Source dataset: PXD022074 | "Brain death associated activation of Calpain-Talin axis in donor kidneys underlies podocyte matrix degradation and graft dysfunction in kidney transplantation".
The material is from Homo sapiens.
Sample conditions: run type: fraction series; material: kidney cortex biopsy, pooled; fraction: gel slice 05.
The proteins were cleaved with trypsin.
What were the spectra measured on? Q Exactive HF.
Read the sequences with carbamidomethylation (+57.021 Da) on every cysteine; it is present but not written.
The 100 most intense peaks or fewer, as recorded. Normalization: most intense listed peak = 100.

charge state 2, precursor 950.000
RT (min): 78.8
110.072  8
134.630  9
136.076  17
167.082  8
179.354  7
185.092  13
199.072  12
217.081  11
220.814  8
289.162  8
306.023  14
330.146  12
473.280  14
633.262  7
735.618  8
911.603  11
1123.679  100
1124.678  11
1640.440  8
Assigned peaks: 289.162 (y2 +NR), 473.280 (y4 +AI), 911.603 (y8), 1123.679 (y10 +PD), 185.092 (a2), 199.072 (internal SE-18), 217.081 (internal SE), 136.076 (imm Y), 1124.678 (y10 M+1)
Hits: {"[-17.0265]-QTSEPSYPDVILIAINR": 0.90}
Mods: cyclisation to pyroglutamate on the N-terminus
Monoisotopic mass: 1897.9785 Da
Bonds covered: 4 of 16
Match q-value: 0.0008
Protein match: Unconventional myosin-VIIb (MYO7B, Q6PIF6)
Position in protein: 2016-2032
Protein's organism: Homo sapiens
Observed mass: 1897.985 Da
Residues whose order the peaks leave open: Q1-Y7, P8-D9, V10-I13, A14-I15, N16-R17